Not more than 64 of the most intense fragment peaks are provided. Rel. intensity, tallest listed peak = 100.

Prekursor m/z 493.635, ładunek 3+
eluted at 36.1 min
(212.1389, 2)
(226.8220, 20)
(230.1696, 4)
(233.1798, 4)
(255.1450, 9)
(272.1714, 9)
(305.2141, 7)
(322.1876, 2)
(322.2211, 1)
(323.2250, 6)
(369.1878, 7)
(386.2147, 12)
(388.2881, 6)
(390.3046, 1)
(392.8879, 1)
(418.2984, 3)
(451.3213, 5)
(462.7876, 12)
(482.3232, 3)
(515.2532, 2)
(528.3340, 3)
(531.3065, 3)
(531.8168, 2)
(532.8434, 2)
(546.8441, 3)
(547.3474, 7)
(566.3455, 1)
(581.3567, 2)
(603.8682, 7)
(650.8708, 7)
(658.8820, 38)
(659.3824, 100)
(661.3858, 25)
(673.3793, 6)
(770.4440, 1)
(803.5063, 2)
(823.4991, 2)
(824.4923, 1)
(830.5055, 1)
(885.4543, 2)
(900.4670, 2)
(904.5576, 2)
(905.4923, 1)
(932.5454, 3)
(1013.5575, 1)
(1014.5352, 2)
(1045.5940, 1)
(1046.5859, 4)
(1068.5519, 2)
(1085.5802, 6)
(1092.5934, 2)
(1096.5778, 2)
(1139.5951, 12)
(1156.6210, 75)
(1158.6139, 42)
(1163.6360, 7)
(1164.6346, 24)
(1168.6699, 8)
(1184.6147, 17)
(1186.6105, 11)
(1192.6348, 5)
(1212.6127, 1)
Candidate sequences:
- (+304.21)-LK(+304.21)NENPR: 90%
PTMs: a TMTpro tag on the N-terminus and a TMTpro tag on K2
Intensity explained: 11%
Bonds covered: 4 of 6
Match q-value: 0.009
Precursor neutral mass: 1477.883 Da
Matched peaks:
  255.1450 y(2)-NH3
  272.1714 y(2)
  305.2141 cleaved tag
  369.1878 y(3)-NH3
  386.2147 y(3)
  390.3046 a(1)
  418.2984 b(1)
  515.2532 y(4)
  531.3065 y(6)++
  547.3474 b(4)++

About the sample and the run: Cleavage enzyme: trypsin. The experiment used Orbitrap Fusion Lumos as its mass spectrometer.